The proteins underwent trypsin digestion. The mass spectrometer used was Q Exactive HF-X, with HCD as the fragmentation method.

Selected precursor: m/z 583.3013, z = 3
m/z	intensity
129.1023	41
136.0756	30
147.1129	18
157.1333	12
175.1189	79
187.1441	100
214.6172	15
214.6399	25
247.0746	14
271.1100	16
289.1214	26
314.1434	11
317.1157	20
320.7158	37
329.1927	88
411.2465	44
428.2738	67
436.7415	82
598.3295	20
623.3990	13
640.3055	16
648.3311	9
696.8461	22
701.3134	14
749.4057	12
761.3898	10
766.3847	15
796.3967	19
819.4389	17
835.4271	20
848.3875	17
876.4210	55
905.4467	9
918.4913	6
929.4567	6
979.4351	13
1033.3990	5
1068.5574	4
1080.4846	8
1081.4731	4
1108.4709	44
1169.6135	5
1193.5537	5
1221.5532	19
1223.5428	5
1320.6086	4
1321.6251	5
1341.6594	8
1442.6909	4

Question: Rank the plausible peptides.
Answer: AQRIEYDCELVPRR [99%]

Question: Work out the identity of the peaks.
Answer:
| m/z | ion |
|---|---|
| 175.1189 | y1 |
| 428.2738 | y3 |
| 214.6399 | y3^2 |
| 320.7158 | y5^2 |
| 436.7415 | y7^2 |
| 640.3055 | y10^2 |
| 696.8461 | y11^2 |
| 598.3295 | b5 |
| 761.3898 | b6 |
| 876.4210 | b7 |
| 979.4351 | b8 |
| 1108.4709 | b9 |
| 1221.5532 | b10 |
| 411.2465 | y3-NH3 |
| 623.3990 | y5-NH3 |
| 766.3847 | y12-NH3^2 |
| 1193.5537 | a10 |
| 136.0756 | Imm-Y |